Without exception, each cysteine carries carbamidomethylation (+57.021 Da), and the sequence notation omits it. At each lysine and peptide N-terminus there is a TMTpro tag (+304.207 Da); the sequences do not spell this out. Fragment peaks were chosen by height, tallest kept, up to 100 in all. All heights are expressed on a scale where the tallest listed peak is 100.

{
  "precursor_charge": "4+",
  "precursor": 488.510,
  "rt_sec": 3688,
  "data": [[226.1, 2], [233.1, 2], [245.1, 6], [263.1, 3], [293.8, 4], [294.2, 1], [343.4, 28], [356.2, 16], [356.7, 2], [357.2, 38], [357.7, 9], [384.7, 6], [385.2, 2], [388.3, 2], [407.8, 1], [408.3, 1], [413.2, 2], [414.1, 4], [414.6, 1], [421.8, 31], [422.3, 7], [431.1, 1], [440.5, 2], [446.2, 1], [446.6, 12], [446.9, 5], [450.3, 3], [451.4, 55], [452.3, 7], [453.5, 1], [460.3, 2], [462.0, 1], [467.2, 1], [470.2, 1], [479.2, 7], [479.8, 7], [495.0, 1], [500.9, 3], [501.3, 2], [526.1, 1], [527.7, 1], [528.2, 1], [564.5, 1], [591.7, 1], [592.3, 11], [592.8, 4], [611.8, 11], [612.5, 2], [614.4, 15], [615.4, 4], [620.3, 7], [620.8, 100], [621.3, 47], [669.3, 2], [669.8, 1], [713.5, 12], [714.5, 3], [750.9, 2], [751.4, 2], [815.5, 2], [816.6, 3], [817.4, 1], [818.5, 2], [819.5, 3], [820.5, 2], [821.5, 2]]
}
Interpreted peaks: y1 = 451.4 | y2 = 614.4 | y3 2+ = 356.2 | b4 2+ = 446.6 | b6 2+ = 592.3 | b7 2+ = 620.8 | b8 2+ = 669.3 | b9 2+ = 750.9 | b7-H2O 2+ = 611.8 | y1 isotope = 452.3 | y2 isotope = 615.4
Putative peptide: WRDEYEGPYK (prob. 0.98)
Theoretical neutral mass: 1950.0133 Da; Matched intensity: 45%; Backbone bonds with an ion: 5 of 9; Protein: ABC transport protein BldKB (KY5_5222c, A0A291QEL2); Position in protein: 187-196; Species: Streptomyces formicae; Order not fixed by the main ion series: W1-E4, Y5-E6

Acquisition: Material from Streptomyces formicae was analysed. Sample conditions: material: whole-cell biomass; medium: SFM agar; time: 5 days growth. enzyme=trypsin. The peptide ions were fragmented by CID; the mass spectrometer was Orbitrap Eclipse. MS2 resolution: low (0.5 m/z tolerance).